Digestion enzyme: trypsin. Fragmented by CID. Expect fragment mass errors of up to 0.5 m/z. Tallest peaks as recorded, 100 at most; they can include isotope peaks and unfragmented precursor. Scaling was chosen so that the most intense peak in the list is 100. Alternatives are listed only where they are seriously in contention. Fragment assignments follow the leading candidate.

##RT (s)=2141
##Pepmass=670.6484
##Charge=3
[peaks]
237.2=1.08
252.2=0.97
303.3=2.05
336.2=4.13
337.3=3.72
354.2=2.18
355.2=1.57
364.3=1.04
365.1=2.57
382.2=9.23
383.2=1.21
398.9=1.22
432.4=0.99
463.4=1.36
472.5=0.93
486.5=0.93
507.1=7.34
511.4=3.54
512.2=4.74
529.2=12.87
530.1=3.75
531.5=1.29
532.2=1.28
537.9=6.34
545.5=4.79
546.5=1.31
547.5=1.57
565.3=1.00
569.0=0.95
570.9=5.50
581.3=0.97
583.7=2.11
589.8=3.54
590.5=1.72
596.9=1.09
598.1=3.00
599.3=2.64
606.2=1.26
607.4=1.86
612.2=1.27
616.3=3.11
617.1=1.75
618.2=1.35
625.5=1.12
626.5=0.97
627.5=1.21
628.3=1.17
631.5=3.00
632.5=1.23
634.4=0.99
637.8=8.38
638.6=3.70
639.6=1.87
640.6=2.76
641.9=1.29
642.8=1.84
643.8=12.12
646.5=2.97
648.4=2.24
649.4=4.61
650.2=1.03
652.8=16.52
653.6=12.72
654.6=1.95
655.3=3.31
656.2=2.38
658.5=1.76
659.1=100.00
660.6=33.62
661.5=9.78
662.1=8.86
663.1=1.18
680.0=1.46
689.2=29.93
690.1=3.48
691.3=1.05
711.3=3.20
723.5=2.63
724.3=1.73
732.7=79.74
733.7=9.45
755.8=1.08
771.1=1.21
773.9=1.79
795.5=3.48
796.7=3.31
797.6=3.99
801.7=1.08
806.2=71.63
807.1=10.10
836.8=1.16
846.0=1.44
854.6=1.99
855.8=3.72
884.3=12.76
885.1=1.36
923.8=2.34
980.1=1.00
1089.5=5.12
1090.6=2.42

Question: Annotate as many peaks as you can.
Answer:
303.3 → y(2) +QR
545.5 → y(4) +LE
659.1 → y(5) +N
660.6 → y(11)^2
689.2 → y(12)^2 +G
732.7 → y(13)^2 +S
806.2 → y(14)^2 +M(+15.99)
884.3 → y(16)^2 +GV
382.2 → b(4)-18
529.2 → b(5)-18
616.3 → b(6)-18
383.2 → b(4)-18 isotope
546.5 → y(4) isotope

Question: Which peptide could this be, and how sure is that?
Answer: ENGVM(+15.99)SGPPLSEHNLEQR
Chance of being right: 99%
Runners-up: none

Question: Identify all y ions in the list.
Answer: y2, y4, y5, y11, y12, y13, y14 and y16.